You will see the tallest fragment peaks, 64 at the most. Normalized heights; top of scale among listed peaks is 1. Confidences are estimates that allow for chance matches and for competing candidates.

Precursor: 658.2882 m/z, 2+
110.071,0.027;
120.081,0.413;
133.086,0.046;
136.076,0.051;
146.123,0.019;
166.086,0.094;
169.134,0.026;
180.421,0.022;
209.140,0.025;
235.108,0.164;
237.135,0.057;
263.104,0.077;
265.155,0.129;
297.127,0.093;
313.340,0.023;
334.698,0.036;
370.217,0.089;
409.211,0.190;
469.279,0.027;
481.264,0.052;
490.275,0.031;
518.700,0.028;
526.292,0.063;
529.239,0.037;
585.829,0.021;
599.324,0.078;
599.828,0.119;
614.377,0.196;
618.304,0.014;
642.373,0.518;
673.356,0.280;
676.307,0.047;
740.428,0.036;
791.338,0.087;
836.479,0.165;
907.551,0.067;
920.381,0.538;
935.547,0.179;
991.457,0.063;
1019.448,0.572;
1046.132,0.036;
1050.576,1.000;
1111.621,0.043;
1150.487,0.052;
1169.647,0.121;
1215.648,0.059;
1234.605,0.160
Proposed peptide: HVYEFDEVMF (near certain, 99%)
Mods: none
Elemental formula: C62H82N12O18S
Calculated mass: 1314.5591 Da
Mass error: +2.1 ppm
Matched intensity: 34%
Cleavages seen: 7 of 9
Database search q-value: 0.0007
Source protein: Palmitoyltransferase ZDHHC4 (ZDHHC4, Q9NPG8)
Location: 136-145
Taxon: Homo sapiens
Residues whose order the peaks leave open: H1-V2, Y3-E4
Peak identities:
- imm H, 110.071
- imm F, 120.081
- imm Y, 136.076
- y1, 166.086
- a2, 209.140
- b2, 237.135
- y2, 297.127
- b4, 529.239
- b5, 676.307
- b6, 791.338
- b7, 920.381
- a8, 991.457
- b8, 1019.448
- b9, 1150.487

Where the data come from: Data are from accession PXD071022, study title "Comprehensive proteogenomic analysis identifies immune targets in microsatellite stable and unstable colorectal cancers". Organism(s): Homo sapiens. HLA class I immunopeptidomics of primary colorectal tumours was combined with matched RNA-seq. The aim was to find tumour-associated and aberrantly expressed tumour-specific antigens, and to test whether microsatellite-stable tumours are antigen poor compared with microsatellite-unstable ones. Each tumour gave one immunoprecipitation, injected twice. Sample details: material: primary tumor tissue (colon); clinical group: colorectal adenocarcinoma; extract: HLA class I peptides (W6/32 immunoprecipitation). Digestion enzyme: none used. The instrument used was Orbitrap Ascend.